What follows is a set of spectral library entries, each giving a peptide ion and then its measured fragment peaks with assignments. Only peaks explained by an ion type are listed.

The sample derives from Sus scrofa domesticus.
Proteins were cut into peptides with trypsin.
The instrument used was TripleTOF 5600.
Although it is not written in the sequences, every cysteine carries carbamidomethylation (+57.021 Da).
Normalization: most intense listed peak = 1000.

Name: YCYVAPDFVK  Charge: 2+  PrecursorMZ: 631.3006
mz:136.076 ab:186 label:imm. Y
mz:213.086 ab:52 label:internal PD
mz:284.123 ab:26 label:internal APD
mz:296.105 ab:179 label:a2+
mz:324.100 ab:372 label:b2+
mz:360.155 ab:115 label:internal PDF
mz:393.249 ab:39 label:y3+
mz:423.167 ab:43 label:internal CYV
mz:459.222 ab:41 label:internal PDFV
mz:487.168 ab:138 label:b3+
mz:508.276 ab:27 label:y4+
mz:549.769 ab:57 label:y9++
mz:558.234 ab:30 label:a4+
mz:586.233 ab:50 label:b4+
mz:605.330 ab:381 label:y5+
mz:676.365 ab:402 label:y6+
mz:775.439 ab:346 label:y7+
mz:938.493 ab:1000 label:y8+
mz:1098.529 ab:65 label:y9+
Conf.: high

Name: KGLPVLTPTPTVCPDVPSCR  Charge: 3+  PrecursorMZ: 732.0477
mz:213.086 ab:198 label:internal PD
mz:260.120 ab:68 label:y4++
mz:284.160 ab:70 label:internal VPS
mz:495.325 ab:102 label:b5+
mz:495.713 ab:159 label:y8++
mz:519.234 ab:462 label:y4+
mz:608.406 ab:312 label:b6+
mz:618.296 ab:608 label:y5+
mz:644.300 ab:135 label:y11++
mz:691.442 ab:68 label:b7-H2O+
mz:709.457 ab:406 label:b7+
mz:830.383 ab:1000 label:y7+
mz:890.552 ab:108 label:b9-NH3+
mz:990.412 ab:788 label:y8+
mz:1087.652 ab:271 label:b11-H2O+
mz:1089.485 ab:121 label:y9+
mz:1105.647 ab:315 label:b11+
mz:1190.509 ab:102 label:y10+
mz:1204.720 ab:273 label:b12+
mz:1364.749 ab:121 label:b13+
mz:1467.644 ab:68 label:y13-H2O+
Conf.: high

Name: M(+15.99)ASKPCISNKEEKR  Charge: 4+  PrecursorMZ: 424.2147
mz:175.118 ab:47 label:y1+
mz:191.085 ab:32 label:a2+
mz:219.081 ab:28 label:b2+
mz:272.151 ab:42 label:y4-H2O++
mz:303.212 ab:117 label:y2+
mz:432.257 ab:128 label:y3+
mz:502.285 ab:38 label:y8++
mz:543.291 ab:23 label:y4-H2O+
mz:561.300 ab:172 label:y4+
mz:622.308 ab:23 label:y10-NH3++
mz:689.396 ab:29 label:y5+
mz:803.441 ab:28 label:y6+
mz:873.450 ab:19 label:y7-NH3+
mz:890.472 ab:136 label:y7+
mz:1003.559 ab:17 label:y8+
mz:1163.584 ab:43 label:y9+
mz:1244.580 ab:17 label:b11-H2O+
mz:1260.637 ab:244 label:y10+
mz:1475.779 ab:92 label:y12+
mz:1546.811 ab:108 label:y13+
mz:1693.845 ab:1000 label:precursor+
Conf.: high

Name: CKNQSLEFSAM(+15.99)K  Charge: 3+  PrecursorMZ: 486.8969
mz:102.054 ab:63 label:imm. E
mz:120.080 ab:82 label:imm. F
mz:129.101 ab:63 label:y1-H2O+
mz:133.040 ab:49 label:a1+
mz:230.151 ab:164 label:y2-CH4SO+
mz:243.133 ab:85 label:internal LE
mz:289.135 ab:95 label:b2+
mz:294.148 ab:180 label:y2+
mz:300.144 ab:115 label:y5++
mz:300.636 ab:194 label:b5-H2O++
mz:309.634 ab:185 label:b5++
mz:330.163 ab:82 label:internal SLE
mz:357.178 ab:82 label:b6-H2O++
mz:388.218 ab:260 label:y4-CH4SO+
mz:403.168 ab:169 label:b3+
mz:422.195 ab:98 label:b7-NH3++
mz:430.703 ab:178 label:b7++
mz:452.220 ab:474 label:y4+
mz:531.228 ab:99 label:b4+
mz:599.289 ab:957 label:y5+
mz:600.258 ab:276 label:b5-H2O+
mz:601.251 ab:40 label:b5-NH3+
mz:618.262 ab:472 label:b5+
mz:664.332 ab:376 label:y6-CH4SO+
mz:710.306 ab:235 label:y6-H2O+
mz:714.328 ab:164 label:b6-NH3+
mz:728.331 ab:1000 label:y6+
mz:731.350 ab:183 label:b6+
mz:841.407 ab:326 label:y7+
mz:860.397 ab:184 label:b7+
Conf.: high